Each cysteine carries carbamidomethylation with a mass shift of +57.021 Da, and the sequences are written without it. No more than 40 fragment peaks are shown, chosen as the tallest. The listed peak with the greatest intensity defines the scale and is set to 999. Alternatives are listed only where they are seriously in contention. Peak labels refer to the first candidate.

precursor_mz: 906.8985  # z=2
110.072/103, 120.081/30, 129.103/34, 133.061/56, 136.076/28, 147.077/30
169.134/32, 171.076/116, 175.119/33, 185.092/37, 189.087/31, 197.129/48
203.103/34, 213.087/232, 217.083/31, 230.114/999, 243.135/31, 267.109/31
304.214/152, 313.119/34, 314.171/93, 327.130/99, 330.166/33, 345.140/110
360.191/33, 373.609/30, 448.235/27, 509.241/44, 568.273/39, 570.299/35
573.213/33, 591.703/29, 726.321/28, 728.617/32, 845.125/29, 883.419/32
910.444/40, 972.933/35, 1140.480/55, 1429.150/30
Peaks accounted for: 133.061 (y1); 189.087 (a2); 213.087 (y2-NH3); 217.083 (b2); 230.114 (y2); 327.130 (y3-H2O); 330.166 (b3); 345.140 (y3); 568.273 (internal-PDNLQ); 883.419 (b8); 1140.480 (y11-NH3)
Call: TDLNPDNLQGGDDLDPN (very likely)
Elemental formula: C73H113N21O33
Theoretical neutral mass: 1811.7810 Da
Matched intensity: 57%
Bond coverage: 6 of 16
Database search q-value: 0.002
From protein: Creatine kinase B-type (CKB, P12277)
Taxon: Homo sapiens
Stretches of unproven order: T1-D2, N4-L8, Q9-L14

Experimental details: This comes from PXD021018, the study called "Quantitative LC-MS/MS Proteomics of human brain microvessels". The sample was sourced from Homo sapiens. Conditions of this sample: material: brain microvessels; extract: tryptic peptides (FASP). The proteins had been digested by trypsin. Spectra were acquired by HCD fragmentation; the instrument was Q Exactive HF.